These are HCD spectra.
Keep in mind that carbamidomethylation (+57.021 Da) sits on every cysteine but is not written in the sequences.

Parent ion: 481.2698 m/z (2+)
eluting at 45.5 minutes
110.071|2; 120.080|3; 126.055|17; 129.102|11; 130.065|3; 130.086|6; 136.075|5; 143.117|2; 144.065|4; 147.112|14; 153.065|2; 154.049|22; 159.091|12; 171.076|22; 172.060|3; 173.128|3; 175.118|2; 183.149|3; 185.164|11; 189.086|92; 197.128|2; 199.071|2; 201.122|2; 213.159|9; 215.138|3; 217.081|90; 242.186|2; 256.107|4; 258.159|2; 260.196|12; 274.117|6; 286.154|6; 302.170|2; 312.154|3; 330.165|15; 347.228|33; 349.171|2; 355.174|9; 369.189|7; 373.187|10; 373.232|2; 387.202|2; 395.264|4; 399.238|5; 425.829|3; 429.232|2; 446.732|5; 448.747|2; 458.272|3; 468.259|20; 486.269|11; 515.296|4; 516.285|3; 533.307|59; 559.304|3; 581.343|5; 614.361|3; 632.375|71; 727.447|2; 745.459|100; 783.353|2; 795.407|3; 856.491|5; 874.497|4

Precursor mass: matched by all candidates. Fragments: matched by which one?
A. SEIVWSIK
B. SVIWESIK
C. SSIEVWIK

Answer: A
Matched b and y fragment ions: 11 for A, 5 for B and 3 for C.

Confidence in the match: almost certain
Assignments: 745.46 (y6), 189.09 (a2), 217.08 (b2), 632.38 (y5), 533.31 (y4), 347.23 (y3), 330.17 (b3), 147.11 (y1), 260.20 (y2), 159.09 (imm. W), 185.16 (internal-IV-CO), 129.10 (y1-H2O), 486.27 (internal-IVWS), 373.19 (internal-VWS), 213.16 (internal-IV), 355.17 (internal-VWS-H2O), 369.19 (internal-WSI-H2O), 130.09 (y1-NH3), 286.15 (internal-VW), 274.12 (internal-WS), 856.49 (y7-H2O), 399.24 (internal-IVW), 515.30 (y4-H2O), 256.11 (internal-WS-H2O), 874.50 (y7), 173.13 (internal-SI-CO), 312.15 (b3-H2O), 614.36 (y5-H2O), 516.29 (y4-NH3), 242.19 (y2-H2O), 199.07 (b2-H2O), 429.23 (b4), 727.45 (y6-H2O), 387.20 (internal-WSI), 302.17 (a3), 258.16 (internal-VW-CO), 201.12 (internal-SI), 373.23 (y6++)